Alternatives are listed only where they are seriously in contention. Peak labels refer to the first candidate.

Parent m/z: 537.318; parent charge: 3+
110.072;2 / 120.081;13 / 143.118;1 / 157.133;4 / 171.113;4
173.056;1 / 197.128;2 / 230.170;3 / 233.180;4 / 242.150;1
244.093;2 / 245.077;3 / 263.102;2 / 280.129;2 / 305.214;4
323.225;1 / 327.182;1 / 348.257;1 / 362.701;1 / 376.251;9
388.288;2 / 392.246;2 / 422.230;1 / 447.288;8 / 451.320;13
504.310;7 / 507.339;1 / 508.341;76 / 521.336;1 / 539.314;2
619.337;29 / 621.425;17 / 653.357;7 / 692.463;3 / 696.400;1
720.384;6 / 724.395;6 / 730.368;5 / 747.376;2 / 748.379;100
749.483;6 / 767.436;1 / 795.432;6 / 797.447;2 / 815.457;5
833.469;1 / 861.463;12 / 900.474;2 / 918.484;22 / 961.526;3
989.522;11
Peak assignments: 451.32 -> y1, 508.34 -> y2, 621.43 -> y3, 692.46 -> y4, 749.48 -> y5, 376.25 -> b1, 447.29 -> b2, 504.31 -> b3, 619.34 -> b4, 748.38 -> b5, 861.46 -> b6, 918.48 -> b7, 989.52 -> b8, 730.37 -> b5-H2O, 900.47 -> b7-H2O, 348.26 -> a1, 720.38 -> a5, 833.47 -> a6, 961.53 -> a8, 143.12 -> LG-CO internal, 171.11 -> LG internal, 173.06 -> GD internal, 242.15 -> LGA internal, 244.09 -> AGD internal, 245.08 -> DE internal, 305.21 -> whole tag
Likeliest peptide: (tmtpro)-AAGDELGALGK(tmtpro), probability 99%
PTMs: a TMTpro tag on the N-terminus and a TMTpro tag on K11; Explained intensity: 82%; Cleavages seen: 10 of 10; Species: Python bivittatus; Observed mass: 1608.932 Da

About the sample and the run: The sample derives from Python bivittatus. Conditions of this sample: material: heart ventricle tissue; mixed: pooled feeding timepoints (TMT multiplex). Proteolysis was carried out with trypsin. Data acquired on Q Exactive HF-X. The software merged each recognised isotope cluster into one peak at charge 1.